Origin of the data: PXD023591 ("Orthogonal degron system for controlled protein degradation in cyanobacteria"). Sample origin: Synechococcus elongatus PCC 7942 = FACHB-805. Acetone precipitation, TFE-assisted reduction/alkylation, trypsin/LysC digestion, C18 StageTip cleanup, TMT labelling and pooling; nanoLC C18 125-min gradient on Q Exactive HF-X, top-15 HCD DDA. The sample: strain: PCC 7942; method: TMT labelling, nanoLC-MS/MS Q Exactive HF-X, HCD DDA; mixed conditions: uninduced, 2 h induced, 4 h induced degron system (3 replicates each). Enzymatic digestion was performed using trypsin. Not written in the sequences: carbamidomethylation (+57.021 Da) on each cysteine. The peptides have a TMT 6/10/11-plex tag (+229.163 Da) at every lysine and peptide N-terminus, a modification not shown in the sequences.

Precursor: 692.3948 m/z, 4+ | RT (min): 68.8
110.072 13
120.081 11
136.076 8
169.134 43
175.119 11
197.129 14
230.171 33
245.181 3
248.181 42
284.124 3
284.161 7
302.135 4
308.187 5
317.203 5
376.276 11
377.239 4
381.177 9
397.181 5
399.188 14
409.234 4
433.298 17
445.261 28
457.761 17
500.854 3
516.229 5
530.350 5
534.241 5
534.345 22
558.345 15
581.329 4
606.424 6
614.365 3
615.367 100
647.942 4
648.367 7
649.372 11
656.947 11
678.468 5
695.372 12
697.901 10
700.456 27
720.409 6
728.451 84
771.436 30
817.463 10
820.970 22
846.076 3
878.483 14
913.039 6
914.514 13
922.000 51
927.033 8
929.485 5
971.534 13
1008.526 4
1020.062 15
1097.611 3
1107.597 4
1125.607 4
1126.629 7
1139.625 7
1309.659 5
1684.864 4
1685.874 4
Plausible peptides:
* SQLGLPVSDVFVRPQPPADTGK	0.99
Mods: only the fixed ones; Chemical formula: C119[13C]8H206N30[15N]2O36; Mass error: +0.7 ppm; Bond coverage: 20 of 21; Protein match: Aconitate hydratase B (Synpcc7942_0903, Q31PT6); Taxon: Synechococcus elongatus; Observed mass: 2765.550 Da; Residues the ladder does not order: P14-Q15
Assigned peaks: {"376.276": "y_1 +K", "433.298": "y_2 +G", "534.345": "y_3 +T", "649.372": "y_4 +D", "720.409": "y_5 +A", "817.463": "y_6 +P", "409.234": "y_6^2+", "914.514": "y_7 +P", "457.761": "y_7^2+", "1139.625": "y_9 +PQ", "648.367": "y_10^2+ +R", "697.901": "y_11^2+ +V", "771.436": "y_12^2+ +F", "820.970": "y_13^2+ +V", "878.483": "y_14^2+ +D", "922.000": "y_15^2+ +S", "971.534": "y_16^2+ +V", "1020.062": "y_17^2+ +P", "581.329": "y_20^4+ +LGL", "317.203": "b_1 +S", "445.261": "b_2 +Q", "558.345": "b_3 +L", "615.367": "b_4 +G", "728.451": "b_5 +L", "1126.629": "b_9", "927.033": "b_15^2+", "530.350": "a_3", "700.456": "a_5", "169.134": "internal-PV-CO", "197.129": "internal-PV", "284.124": "internal-PAD", "284.161": "internal-PVS", "302.135": "internal-VSD", "381.177": "internal-PPAD", "399.188": "internal-PVSD", "120.081": "Imm-F", "230.171": "cleaved tag"}